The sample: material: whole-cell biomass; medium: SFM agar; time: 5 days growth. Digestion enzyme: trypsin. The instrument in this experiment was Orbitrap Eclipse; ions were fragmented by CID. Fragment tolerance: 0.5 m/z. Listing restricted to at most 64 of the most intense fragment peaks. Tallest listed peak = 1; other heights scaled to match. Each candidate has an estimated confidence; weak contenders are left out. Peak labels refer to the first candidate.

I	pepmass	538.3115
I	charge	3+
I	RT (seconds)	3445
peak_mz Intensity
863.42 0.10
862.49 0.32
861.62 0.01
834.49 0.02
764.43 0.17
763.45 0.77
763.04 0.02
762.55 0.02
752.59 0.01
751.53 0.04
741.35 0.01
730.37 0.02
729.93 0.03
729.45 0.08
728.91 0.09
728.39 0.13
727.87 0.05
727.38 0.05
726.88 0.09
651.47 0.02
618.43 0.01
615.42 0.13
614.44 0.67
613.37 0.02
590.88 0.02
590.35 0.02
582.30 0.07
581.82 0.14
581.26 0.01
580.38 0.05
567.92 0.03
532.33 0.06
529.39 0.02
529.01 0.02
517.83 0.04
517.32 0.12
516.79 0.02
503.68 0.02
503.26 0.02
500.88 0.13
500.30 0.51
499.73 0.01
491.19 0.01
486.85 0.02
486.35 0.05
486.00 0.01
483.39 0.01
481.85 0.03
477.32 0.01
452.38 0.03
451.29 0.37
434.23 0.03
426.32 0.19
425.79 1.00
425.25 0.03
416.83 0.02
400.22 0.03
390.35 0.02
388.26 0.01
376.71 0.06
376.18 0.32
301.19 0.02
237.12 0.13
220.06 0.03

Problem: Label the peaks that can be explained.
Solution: 376.18 [y3(2+)], 425.79 [y4(2+)], 434.23 [b1], 451.29 [y1], 452.38 [y1 13C], 500.30 [b6(2+)], 517.32 [b2-H2O], 590.35 [y7(2+)], 614.44 [y2], 615.42 [y2 13C], 751.53 [y3], 752.59 [y3 13C], 763.45 [b4], 764.43 [b4 13C], 862.49 [b5], 863.42 [b5 13C]

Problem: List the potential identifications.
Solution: {"(+304.21)-ETLDVHYK(+304.21)": "99%"}

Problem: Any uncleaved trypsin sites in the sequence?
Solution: No, none.

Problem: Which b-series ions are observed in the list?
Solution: b1, b4, b5 and b6.

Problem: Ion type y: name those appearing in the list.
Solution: y1, y2, y3, y4 and y7.